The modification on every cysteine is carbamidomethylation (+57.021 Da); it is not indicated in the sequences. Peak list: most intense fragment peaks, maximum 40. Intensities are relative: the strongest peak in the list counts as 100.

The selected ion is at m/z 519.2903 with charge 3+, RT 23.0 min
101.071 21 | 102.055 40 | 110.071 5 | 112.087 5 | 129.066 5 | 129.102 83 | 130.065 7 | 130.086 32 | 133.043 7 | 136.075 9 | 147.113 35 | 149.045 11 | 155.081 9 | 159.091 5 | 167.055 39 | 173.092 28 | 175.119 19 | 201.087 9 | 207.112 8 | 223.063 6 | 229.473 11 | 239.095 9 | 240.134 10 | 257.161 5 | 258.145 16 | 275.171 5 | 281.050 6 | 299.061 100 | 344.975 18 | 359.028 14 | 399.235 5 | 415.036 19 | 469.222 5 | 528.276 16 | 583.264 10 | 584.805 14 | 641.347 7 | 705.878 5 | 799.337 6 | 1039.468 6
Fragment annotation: {"y1": 147.113, "y2": 275.171, "b3": 399.235, "b4": 528.276, "b9++": 584.805, "b10++": 641.347, "y1-H2O": 129.102, "y1-NH3": 130.086, "y2-H2O": 257.161, "y2-NH3": 258.145, "imm(Q)": 101.071, "imm(E)": 102.055, "imm(R-NH3)": 112.087}
Plausible peptides:
  RLEELRNQELQK	0.90
Chemical formula: C65H114N22O22 | Monoisotopic mass: 1554.8478 Da | Mass error: +0.8 ppm | Explained intensity: 43% | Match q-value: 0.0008 | Protein match: Paraspeckle component 1 (PSPC1, Q8WXF1) | Position in protein: 333-344 | Taxon: Homo sapiens | Measured neutral mass: 1554.849 Da

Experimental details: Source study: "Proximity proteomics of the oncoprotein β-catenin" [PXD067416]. This sample is of Homo sapiens origin. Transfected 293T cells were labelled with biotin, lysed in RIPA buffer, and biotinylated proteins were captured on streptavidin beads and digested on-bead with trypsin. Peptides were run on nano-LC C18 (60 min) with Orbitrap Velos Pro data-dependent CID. Peptides were generated by digestion with trypsin. The fragmentation method was HCD, and the measurements were made on LTQ Orbitrap Velos.